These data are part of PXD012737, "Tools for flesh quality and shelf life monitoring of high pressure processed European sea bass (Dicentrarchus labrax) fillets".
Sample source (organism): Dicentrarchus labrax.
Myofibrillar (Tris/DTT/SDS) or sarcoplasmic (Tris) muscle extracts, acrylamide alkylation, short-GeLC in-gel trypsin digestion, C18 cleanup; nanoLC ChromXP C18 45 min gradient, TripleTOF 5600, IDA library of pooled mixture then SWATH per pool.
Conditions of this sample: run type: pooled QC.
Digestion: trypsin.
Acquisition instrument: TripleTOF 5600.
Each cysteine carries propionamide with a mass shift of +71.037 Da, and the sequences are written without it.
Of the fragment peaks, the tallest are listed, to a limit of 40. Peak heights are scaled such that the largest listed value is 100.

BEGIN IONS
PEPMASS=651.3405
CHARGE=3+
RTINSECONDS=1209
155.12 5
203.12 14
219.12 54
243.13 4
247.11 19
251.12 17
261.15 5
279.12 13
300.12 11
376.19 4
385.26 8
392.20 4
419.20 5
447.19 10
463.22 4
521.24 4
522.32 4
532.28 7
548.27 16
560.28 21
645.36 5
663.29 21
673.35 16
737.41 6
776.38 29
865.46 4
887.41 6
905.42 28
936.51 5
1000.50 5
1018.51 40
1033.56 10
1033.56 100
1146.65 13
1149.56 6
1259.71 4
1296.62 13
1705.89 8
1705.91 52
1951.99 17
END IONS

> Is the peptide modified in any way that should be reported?
Yes, oxidation on M1.

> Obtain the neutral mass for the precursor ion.
Mass (neutral) 1951.000 Da, computed as (m/z − 1.00728) × 3.

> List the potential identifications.
M(ox)VPSDFLIPAQSQHPIR
Match confidence: 99%
Other contenders: none

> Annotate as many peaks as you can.
219.12 a2 | 1705.91 y15 | 560.28 int. PSDFL | 247.11 b2 | 673.35 int. PSDFLI | 1146.65 y10 | 300.12 int. PSD | 1033.56 y9 | 447.19 int. PSDF | 385.26 y3 | 737.41 y6 | 936.51 y8 | 865.46 y7 | 463.22 int. SDFL | 522.32 y4 | 1259.71 y11 | 376.19 int. DFL